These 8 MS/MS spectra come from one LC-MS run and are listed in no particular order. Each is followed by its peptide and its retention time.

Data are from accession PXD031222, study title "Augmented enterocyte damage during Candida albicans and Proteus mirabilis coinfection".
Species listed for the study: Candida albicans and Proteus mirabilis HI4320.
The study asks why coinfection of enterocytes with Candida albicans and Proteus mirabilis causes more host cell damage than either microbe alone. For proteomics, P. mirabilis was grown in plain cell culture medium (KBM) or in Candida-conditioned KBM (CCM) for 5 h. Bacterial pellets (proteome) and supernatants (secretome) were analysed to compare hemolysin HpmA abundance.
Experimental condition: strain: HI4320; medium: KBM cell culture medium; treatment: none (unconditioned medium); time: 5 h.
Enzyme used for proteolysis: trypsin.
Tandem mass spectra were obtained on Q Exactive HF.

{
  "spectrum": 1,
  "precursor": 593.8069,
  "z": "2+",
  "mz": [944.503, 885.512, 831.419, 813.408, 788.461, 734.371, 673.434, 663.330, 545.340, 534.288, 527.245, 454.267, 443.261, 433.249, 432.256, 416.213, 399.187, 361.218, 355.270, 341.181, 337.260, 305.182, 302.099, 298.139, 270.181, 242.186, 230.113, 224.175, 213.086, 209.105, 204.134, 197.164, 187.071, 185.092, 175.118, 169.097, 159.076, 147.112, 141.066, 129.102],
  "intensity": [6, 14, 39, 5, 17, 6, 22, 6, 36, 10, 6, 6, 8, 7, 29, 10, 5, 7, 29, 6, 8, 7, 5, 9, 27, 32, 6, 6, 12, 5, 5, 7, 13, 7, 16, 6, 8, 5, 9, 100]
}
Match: ADDPDKLASVR (confidence 99%)
Fragment assignments: 159.076 (a2), 175.118 (y1), 187.071 (b2), 302.099 (b3), 341.181 (internal PDK), 361.218 (y3), 432.256 (y4), 443.261 (y8 2+), 454.267 (internal PDKL), 545.340 (y5), 673.434 (y6), 788.461 (y7), 885.512 (y8)
Probably mixed in: LKIPAETQTGK/2 at m/z 593.35, with 147.112 (y1), 204.134 (y2), 242.186 (b2), 305.182 (y3), 355.270 (b3), 534.288 (y5), 663.330 (y6), 734.371 (y7), 831.419 (y8), 944.503 (y9)
Retention time: 23.0 min

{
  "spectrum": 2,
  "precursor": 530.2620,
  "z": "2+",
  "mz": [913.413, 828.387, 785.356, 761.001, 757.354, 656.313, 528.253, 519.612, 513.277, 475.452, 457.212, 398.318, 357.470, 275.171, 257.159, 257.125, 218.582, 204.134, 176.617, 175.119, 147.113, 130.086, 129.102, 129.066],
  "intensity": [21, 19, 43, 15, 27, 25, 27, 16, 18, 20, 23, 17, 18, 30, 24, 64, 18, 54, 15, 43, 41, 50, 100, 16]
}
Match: GRNEAQEAGK (confidence 99%)
Fragment assignments: 129.066 (internal AG), 129.102 (y1-H2O), 130.086 (y1-NH3), 147.113 (y1), 204.134 (y2), 257.159 (y3-H2O), 275.171 (y3), 457.212 (b4), 528.253 (b5), 656.313 (b6), 757.354 (a7), 785.356 (b7), 828.387 (y8-H2O), 913.413 (b9)
Retention time: 14.3 min

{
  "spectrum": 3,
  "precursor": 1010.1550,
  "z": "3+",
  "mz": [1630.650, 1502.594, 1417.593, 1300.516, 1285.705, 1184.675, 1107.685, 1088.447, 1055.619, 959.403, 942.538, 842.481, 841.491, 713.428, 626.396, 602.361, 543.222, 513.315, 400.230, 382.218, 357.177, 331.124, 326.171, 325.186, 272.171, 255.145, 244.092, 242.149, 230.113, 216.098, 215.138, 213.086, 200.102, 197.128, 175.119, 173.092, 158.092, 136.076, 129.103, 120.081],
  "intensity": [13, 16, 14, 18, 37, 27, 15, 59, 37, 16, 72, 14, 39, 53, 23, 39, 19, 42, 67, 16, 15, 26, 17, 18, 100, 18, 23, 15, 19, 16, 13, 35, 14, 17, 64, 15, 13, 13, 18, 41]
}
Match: TNDLFC[+57.0215]HAEPDMAQLTELTQSLIQPR (confidence 99%)
Fragment assignments: 120.081 (imm(F)), 158.092 (y1-NH3), 175.119 (y1), 197.128 (internal LT-H2O), 200.102 (internal AQ), 213.086 (internal PD), 215.138 (internal LT), 216.098 (b2), 230.113 (internal TQ), 242.149 (internal QL), 255.145 (y2-NH3), 272.171 (y2), 331.124 (b3), 382.218 (y3-H2O), 400.230 (y3), 513.315 (y4), 543.222 (internal PDMAQ), 626.396 (y5), 713.428 (y6), 841.491 (y7), 942.538 (y8), 959.403 (b8), 1055.619 (y9), 1088.447 (b9), 1184.675 (y10), 1285.705 (y11), 1300.516 (b11), 1502.594 (b13), 1630.650 (b14)
Retention time: 166.0 min

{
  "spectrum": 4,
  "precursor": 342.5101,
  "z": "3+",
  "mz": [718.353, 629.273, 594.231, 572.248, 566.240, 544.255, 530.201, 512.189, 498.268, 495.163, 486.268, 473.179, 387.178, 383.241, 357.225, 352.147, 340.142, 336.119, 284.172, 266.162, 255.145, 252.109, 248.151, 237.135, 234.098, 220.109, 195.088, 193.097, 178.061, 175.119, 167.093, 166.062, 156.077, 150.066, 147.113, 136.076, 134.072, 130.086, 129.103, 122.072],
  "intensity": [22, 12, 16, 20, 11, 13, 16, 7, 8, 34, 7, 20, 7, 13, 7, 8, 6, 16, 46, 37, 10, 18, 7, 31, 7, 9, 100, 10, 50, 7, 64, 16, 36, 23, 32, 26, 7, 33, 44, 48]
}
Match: IGHGYDVHK (confidence 99%)
Fragment assignments: 129.103 (y1-H2O), 130.086 (y1-NH3), 136.076 (imm(Y)), 147.113 (y1), 266.162 (y2-H2O), 284.172 (y2), 383.241 (y3), 498.268 (y4), 718.353 (y6)
Retention time: 17.1 min

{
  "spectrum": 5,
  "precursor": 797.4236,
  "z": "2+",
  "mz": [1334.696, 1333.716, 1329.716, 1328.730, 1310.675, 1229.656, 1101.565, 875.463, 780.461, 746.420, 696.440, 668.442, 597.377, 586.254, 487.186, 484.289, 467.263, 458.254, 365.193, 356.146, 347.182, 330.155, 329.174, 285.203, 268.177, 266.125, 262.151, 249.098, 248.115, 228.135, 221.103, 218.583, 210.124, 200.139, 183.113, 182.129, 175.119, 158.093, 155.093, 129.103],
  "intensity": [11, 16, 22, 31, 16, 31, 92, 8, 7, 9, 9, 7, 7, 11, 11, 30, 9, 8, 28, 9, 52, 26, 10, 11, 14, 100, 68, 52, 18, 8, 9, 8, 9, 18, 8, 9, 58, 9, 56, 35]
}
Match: HQVKPEEMVILDR (confidence 99%)
Fragment assignments: 158.093 (y1-NH3), 175.119 (y1), 200.139 (internal QV-CO), 228.135 (internal QV), 248.115 (b2-H2O), 249.098 (b2-NH3), 266.125 (b2), 347.182 (b3-H2O), 356.146 (internal PEE), 365.193 (b3), 487.186 (internal PEEM), 586.254 (internal PEEMV), 597.377 (y5-H2O), 746.420 (y6), 875.463 (y7), 1101.565 (y9), 1229.656 (y10), 1328.730 (y11)
Retention time: 45.6 min

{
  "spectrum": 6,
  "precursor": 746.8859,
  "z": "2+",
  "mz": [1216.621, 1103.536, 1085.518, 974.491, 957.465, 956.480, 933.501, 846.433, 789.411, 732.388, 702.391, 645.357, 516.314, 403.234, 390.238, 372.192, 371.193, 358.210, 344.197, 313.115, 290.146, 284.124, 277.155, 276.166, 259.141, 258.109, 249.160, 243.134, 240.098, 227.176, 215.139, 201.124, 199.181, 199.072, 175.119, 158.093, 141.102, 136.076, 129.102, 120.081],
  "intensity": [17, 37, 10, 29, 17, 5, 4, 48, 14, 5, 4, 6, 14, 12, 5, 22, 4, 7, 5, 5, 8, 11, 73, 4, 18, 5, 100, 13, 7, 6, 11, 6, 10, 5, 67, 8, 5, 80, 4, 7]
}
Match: YLIEQGGSEILDR (confidence 99%)
Fragment assignments: 136.076 (imm(Y)), 158.093 (y1-NH3), 175.119 (y1), 199.181 (internal LI-CO), 215.139 (internal IE-CO), 227.176 (internal LI), 240.098 (internal EQ-H2O), 243.134 (internal IE), 249.160 (a2), 258.109 (internal EQ), 277.155 (b2), 290.146 (y2), 371.193 (internal IEQ), 390.238 (b3), 403.234 (y3), 516.314 (y4), 645.357 (y5), 732.388 (y6), 789.411 (y7), 846.433 (y8), 956.480 (y9-H2O), 957.465 (y9-NH3), 974.491 (y9), 1085.518 (y10-H2O), 1103.536 (y10), 1216.621 (y11)
Retention time: 84.0 min

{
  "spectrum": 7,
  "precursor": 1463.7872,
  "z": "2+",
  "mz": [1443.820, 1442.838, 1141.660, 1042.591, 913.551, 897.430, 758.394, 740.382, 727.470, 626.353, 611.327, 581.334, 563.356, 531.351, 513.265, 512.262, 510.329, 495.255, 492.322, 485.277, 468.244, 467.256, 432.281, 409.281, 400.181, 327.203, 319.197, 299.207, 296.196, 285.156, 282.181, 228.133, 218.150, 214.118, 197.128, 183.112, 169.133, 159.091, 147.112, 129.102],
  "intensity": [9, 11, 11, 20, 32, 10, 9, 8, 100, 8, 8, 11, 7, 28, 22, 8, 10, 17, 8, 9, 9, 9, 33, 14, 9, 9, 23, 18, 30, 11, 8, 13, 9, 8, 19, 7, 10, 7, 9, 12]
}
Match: LGGVADLSDSLVEEVTSLVEWPVVLTAK (confidence 99%)
Fragment assignments: 129.102 (y1-H2O), 147.112 (y1), 159.091 (imm(W)), 169.133 (internal PV-CO), 197.128 (internal PV), 214.118 (internal GGV), 218.150 (y2), 228.133 (b3), 285.156 (internal GGVA), 296.196 (internal PVV), 299.207 (a4), 319.197 (y3), 327.203 (b4), 409.281 (internal PVVL), 432.281 (y4), 495.255 (b6-H2O), 510.329 (internal PVVLT), 513.265 (b6), 531.351 (y5), 626.353 (b7), 727.470 (y7), 897.430 (b10-H2O), 913.551 (y8), 1042.591 (y9), 1141.660 (y10), 1442.838 (y13)
Retention time: 193.0 min

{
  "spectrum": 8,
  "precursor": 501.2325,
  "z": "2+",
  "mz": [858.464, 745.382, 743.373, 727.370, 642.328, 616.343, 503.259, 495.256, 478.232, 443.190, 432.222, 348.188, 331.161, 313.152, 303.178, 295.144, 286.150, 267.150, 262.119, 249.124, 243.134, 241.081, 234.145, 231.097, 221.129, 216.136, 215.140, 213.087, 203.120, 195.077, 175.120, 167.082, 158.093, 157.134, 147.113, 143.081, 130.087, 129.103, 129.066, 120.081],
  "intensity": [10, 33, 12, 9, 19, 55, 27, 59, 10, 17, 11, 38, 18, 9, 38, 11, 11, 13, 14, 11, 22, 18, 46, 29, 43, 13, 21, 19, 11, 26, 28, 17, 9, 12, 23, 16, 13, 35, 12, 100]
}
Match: EETFFNSK (confidence 99%)
Fragment assignments: 120.081 (imm(F)), 129.103 (y1-H2O), 130.087 (y1-NH3), 147.113 (y1), 216.136 (y2-H2O), 221.129 (internal TF-CO), 231.097 (a2), 234.145 (y2), 241.081 (b2-H2O), 249.124 (internal TF), 262.119 (internal FN), 267.150 (internal FF-CO), 295.144 (internal FF), 313.152 (y5-NH3 2+), 331.161 (y3-NH3), 348.188 (y3), 478.232 (y4-NH3), 495.256 (y4), 642.328 (y5), 743.373 (y6)
Probably mixed in: AALELAEQR/2 at m/z 500.77, with 143.081 (b2), 175.120 (y1), 303.178 (y2), 432.222 (y3), 503.259 (y4), 616.343 (y5), 745.382 (y6), 858.464 (y7)
Retention time: 34.0 min